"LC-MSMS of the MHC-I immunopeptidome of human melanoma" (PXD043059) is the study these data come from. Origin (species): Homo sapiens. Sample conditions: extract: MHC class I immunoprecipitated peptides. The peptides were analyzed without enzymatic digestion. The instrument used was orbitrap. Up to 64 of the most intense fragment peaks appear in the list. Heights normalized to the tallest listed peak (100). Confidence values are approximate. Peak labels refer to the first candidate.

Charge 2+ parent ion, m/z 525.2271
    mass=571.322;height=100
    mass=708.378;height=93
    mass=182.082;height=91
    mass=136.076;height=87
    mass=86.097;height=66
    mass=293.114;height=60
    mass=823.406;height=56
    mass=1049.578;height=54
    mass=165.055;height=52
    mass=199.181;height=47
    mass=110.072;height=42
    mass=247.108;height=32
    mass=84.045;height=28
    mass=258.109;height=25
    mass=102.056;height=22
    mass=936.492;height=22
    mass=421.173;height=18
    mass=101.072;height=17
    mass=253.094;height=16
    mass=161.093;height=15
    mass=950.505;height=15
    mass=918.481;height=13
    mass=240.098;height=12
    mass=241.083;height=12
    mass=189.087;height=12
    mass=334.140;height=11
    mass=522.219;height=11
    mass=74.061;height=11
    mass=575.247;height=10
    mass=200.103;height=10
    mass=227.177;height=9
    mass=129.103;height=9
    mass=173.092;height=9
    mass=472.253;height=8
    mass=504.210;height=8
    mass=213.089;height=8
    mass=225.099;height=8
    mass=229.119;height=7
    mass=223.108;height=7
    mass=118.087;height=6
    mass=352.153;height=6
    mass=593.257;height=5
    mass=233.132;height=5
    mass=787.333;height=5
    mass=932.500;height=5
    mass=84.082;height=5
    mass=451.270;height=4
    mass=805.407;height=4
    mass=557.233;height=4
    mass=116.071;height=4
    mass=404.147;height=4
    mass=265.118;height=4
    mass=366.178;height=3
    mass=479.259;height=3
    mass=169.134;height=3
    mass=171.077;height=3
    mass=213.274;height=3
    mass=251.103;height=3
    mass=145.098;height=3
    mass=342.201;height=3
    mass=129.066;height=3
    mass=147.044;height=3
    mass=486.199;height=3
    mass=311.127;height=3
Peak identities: 74.061 a1; 84.045 Imm-E-18; 101.072 Imm-Q; 102.056 Imm-E; 136.076 Imm-Y; 161.093 a2; 171.077 b2-18; 182.082 y1; 189.087 b2; 258.109 b3-18; 293.114 y2-18; 311.127 y2; 334.140 int. SYT-18; 352.153 int. SYT; 421.173 b4-18; 522.219 b5-18; 593.257 b6-18
Peptide call: TSSYTAQEY
Probability: 0.90
Next best: none found
Formula: C45H64N10O19
Calculated monoisotopic mass: 1048.4349 Da
Precursor error: +4.5 ppm
Matched intensity: 35%
Bonds covered: 3 of 8
Protein match: Probable ATP-dependent RNA helicase DDX17 (DDX17, Q92841)
Position in protein: 647-655